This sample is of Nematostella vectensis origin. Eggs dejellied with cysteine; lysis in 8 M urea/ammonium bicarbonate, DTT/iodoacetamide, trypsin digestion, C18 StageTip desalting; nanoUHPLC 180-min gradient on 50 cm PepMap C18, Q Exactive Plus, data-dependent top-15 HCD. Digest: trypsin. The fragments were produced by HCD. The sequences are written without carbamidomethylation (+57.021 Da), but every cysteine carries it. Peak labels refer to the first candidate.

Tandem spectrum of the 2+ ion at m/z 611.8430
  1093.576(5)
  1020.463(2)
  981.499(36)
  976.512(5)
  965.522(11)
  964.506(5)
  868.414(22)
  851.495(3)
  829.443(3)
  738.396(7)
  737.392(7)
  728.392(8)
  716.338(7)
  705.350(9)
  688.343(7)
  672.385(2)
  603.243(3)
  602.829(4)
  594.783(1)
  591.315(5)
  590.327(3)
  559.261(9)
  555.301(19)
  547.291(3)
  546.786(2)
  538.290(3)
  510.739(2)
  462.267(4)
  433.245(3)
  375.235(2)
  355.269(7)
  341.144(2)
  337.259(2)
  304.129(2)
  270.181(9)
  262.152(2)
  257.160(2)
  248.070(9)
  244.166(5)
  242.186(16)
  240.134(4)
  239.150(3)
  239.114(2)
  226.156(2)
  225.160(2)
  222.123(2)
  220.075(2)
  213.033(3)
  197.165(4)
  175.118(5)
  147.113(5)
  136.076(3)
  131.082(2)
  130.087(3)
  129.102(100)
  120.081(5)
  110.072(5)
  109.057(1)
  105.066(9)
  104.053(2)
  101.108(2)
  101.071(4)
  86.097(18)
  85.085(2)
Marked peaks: 175.118 is y1, 262.152 is y2, 375.235 is y3, 462.267 is y4, 591.315 is y5, 705.350 is y6, 868.414 is y7, 981.499 is y8, 555.301 is y9(2+), 242.186 is b2, 355.269 is b3, 546.786 is y9-NH3(2+), 225.160 is b2-NH3, 337.259 is b3-H2O, 86.097 is L/I immonium, 101.108 is K immonium, 136.076 is Y immonium
Match: IKLYNESLSR
Reliability: confident
Mods: none; Chemical formula: C54H91N15O17; Calculated mass: 1221.6717 Da; Precursor error: -0.2 ppm; Protein match: Rab GDP dissociation inhibitor (NEMVEDRAFT_v1g163393, A7RW44); Location: 212-221; Residues the ladder does not order: none